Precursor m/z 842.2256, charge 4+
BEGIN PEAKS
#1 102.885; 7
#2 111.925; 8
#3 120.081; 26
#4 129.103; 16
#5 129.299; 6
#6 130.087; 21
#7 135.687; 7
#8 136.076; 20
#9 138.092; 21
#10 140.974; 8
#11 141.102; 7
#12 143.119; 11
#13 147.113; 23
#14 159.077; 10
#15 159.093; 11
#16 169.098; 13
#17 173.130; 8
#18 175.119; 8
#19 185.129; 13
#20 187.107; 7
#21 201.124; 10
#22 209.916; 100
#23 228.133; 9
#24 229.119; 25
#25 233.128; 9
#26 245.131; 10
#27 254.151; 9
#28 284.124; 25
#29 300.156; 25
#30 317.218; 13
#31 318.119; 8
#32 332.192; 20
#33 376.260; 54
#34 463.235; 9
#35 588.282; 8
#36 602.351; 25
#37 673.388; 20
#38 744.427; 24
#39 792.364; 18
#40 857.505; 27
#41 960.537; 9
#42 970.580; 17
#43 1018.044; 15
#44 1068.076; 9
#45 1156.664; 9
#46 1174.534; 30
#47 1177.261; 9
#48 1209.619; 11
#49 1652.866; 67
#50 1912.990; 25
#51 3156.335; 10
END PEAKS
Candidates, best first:
  GISTRVEVRSVDPAANPYLALSVLLAAGLDGIK	strong
PTMs: none
Molecular formula: C150H253N41O46
Calculated monoisotopic mass: 3364.8718 Da
Backbone bonds with an ion: 9 of 32
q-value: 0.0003
Protein: Glutamine synthetase (glnA, P12425)
Position in protein: 327-359
Organism: Bacillus subtilis
Order not fixed by the main ion series: G1-N16, P17-Y18, L19-V23, G28-D30, G31-I32
Annotated peaks:
129.103: y1-H2O
130.087: y1-NH3
136.076: imm Y
143.119: a2
147.113: y1
284.124: int(DPA)
317.218: y3
602.351: y6
673.388: y7
744.427: y8
857.505: y9
970.580: y10
1652.866: b16
1912.990: b18

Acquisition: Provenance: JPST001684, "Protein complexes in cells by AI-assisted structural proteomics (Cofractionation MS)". The sample material stems from Bacillus subtilis subsp. subtilis str. 168. The sample: strain: 168. The protease used was trypsin. MS/MS acquired on Q Exactive.